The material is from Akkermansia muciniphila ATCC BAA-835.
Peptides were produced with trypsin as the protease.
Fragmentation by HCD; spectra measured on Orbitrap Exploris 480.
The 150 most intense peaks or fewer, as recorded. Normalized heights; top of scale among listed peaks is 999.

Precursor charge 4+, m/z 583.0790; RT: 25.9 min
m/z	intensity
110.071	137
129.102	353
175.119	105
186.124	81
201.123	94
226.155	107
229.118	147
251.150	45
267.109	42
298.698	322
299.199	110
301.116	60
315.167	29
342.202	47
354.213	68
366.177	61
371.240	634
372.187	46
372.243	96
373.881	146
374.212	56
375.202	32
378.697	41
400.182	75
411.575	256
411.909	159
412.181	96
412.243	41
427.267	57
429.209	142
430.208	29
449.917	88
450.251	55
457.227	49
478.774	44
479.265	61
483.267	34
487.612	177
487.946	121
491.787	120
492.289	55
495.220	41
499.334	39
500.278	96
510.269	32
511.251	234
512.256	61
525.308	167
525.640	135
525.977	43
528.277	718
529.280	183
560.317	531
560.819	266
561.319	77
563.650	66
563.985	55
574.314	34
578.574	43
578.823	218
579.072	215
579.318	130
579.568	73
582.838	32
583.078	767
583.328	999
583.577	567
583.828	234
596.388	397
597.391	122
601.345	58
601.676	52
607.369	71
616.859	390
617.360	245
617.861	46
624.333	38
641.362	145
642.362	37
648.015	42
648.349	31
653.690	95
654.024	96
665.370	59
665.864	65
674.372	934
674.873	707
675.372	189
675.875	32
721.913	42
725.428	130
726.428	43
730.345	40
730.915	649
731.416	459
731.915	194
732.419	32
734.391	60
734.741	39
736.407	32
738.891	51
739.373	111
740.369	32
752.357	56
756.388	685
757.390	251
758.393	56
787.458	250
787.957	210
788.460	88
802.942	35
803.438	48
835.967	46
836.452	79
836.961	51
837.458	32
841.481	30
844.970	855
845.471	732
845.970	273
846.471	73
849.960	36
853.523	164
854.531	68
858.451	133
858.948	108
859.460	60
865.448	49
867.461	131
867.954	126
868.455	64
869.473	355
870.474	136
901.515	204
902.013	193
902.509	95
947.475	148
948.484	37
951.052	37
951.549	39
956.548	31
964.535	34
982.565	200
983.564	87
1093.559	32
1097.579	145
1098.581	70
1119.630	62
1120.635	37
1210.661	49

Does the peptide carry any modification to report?
No, none.

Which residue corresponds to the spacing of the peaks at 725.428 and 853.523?
They sit 128.095 apart, and that matches lysine (K) (residue mass 128.095).

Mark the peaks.
110.071 immonium H, 175.119 y1, 186.124 b2, 201.123 int ID-CO, 226.155 int PK, 229.118 int ID, 251.150 int LH, 267.109 int HE, 298.698 y5++, 299.199 y5++ 13C, 301.116 int GEN, 315.167 b3, 342.202 int IDI, 354.213 y3-NH3, 366.177 int DLH, 371.240 y3, 372.243 y3 13C, 373.881 y9+++, 374.212 y9+++ 13C, 378.697 b7++, 400.182 int GENV, 411.575 y10+++, 411.909 y10+++ 13C, 412.181 b4-NH3, 412.243 y10+++ 13C2, 427.267 y7++, 429.209 b4, 449.917 b12+++, 450.251 b12+++ 13C, 457.227 int DILD, 479.265 int LDLH, 483.267 b9-NH3++, 487.612 y12+++, 487.946 y12+++ 13C, 491.787 b9++, 492.289 b9++ 13C, 495.220 int DLHE, 499.334 y4, 510.269 b5-H2O, 511.251 b5-NH3, 512.256 b5-NH3 13C, 525.308 y13+++, 525.640 y13+++ 13C, 525.977 y13+++ 13C2, 528.277 b5, 529.280 b5 13C, 560.317 y9++, 560.819 y9++ 13C, 561.319 y9++ 13C2, 563.650 y14+++, 563.985 y14+++ 13C, 578.574 prec-H2O++++, 578.823 prec-NH3++++, 579.072 prec-NH3++++ 13C, 579.318 prec-NH3++++ 13C2, 579.568 prec-NH3++++ 13C3, 583.078 prec++++, 583.328 prec++++ 13C, 583.577 prec++++ 13C2, 583.828 prec++++ 13C3, 596.388 y5, 597.391 y5 13C, 601.345 y15+++, 601.676 y15+++ 13C, 616.859 y10++, 617.360 y10++ 13C, 617.861 y10++ 13C2, 624.333 b6-NH3, 641.362 b6, 642.362 b6 13C, 653.690 b17+++, 654.024 b17+++ 13C, 674.372 b12++, 674.873 b12++ 13C, 675.372 b12++ 13C2, 675.875 b12++ 13C3, 721.913 y12-H2O++, 725.428 y6, 726.428 y6 13C, 730.915 y12++, 731.416 y12++ 13C, 731.915 y12++ 13C2, 732.419 y12++ 13C3, 738.891 b13++, 756.388 b7, 757.390 b7 13C, 758.393 b7 13C2, 787.458 y13++, 787.957 y13++ 13C, 788.460 y13++ 13C2, 802.942 b14++, 803.438 b14++ 13C, 835.967 y14-H2O++, 836.452 y14-NH3++, 841.481 a8, 844.970 y14++, 845.471 y14++ 13C, 845.970 y14++ 13C2, 846.471 y14++ 13C3, 853.523 y7, 854.531 y7 13C, 858.451 b15-H2O++, 858.948 b15-H2O++ 13C, 867.461 b15++, 869.473 b8, 870.474 b8 13C, 901.515 y15++, 902.013 y15++ 13C, 902.509 y15++ 13C2, 951.052 y16++, 951.549 y16++ 13C, 982.565 b9, 983.564 b9 13C, 1097.579 b10, 1098.581 b10 13C, 1119.630 y9, 1120.635 y9 13C, 1210.661 b11

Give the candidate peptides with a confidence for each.
KGENVIDILDLHEKEPKPVR [0.99]

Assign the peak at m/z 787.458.
Assignment for m/z 787.458: y13++, i.e. the last 13 residues (ILDLHEKEPKPVR), charge 2+.

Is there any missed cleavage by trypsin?
No cut occurred after K1 and K14, so the count is 2.